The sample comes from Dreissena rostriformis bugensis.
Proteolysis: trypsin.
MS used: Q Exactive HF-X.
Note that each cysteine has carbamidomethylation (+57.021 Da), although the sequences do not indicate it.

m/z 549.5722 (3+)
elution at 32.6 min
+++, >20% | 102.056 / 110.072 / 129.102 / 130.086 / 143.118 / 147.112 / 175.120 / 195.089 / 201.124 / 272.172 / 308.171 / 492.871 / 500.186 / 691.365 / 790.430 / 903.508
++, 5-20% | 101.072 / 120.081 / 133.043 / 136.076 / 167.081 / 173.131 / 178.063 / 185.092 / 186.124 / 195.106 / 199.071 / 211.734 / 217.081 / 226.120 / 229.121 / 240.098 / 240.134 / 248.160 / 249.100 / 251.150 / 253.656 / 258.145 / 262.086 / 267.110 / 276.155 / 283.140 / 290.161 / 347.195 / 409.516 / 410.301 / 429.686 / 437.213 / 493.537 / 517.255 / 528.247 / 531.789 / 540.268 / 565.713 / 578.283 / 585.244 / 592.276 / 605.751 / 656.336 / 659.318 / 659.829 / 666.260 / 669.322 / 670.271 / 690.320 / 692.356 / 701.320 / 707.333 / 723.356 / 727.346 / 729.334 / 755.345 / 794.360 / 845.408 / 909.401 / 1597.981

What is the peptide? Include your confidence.
AVHESCSFHNMAEK
Est. probability: 0.99
Close rivals: none close

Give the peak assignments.
Imm-E (102.056); Imm-H (110.072); Imm-F (120.081); y1-H2O (129.102); y1-NH3 (130.086); Imm-C(cam) (133.043); a2 (143.118); y1 (147.112); y2-H2O (258.145); y2 (276.155); b3-H2O (290.161); b3 (308.171); y3 (347.195); b4 (437.213); y12+++ (492.871); b10++ (585.244); y5 (592.276); y10++ (605.751); b6-H2O (666.260); y11++ (670.271); y6 (729.334)